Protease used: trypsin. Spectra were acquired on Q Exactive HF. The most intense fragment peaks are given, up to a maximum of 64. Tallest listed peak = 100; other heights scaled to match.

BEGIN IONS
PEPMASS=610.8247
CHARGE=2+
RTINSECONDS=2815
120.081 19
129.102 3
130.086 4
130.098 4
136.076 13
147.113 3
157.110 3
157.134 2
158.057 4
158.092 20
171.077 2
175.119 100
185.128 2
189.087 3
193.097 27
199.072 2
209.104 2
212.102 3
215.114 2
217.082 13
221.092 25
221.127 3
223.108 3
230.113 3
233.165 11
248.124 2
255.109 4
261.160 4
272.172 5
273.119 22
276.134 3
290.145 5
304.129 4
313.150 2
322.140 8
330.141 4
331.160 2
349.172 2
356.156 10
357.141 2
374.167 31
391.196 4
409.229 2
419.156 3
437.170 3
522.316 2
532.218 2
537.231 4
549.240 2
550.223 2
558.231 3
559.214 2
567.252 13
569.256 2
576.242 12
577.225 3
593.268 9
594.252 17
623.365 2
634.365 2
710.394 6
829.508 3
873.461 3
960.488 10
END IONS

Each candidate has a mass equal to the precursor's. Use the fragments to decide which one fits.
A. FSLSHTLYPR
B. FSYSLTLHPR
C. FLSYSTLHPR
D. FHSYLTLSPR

C

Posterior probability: 99%
Fragment ions: {"120.081": "F immonium", "136.076": "Y immonium", "157.110": "y1-H2O", "158.092": "y1-NH3", "175.119": "y1", "233.165": "a2", "261.160": "b2", "272.172": "y2", "409.229": "y3", "522.316": "y4", "623.365": "y5", "710.394": "y6", "873.461": "y7", "960.488": "y8"}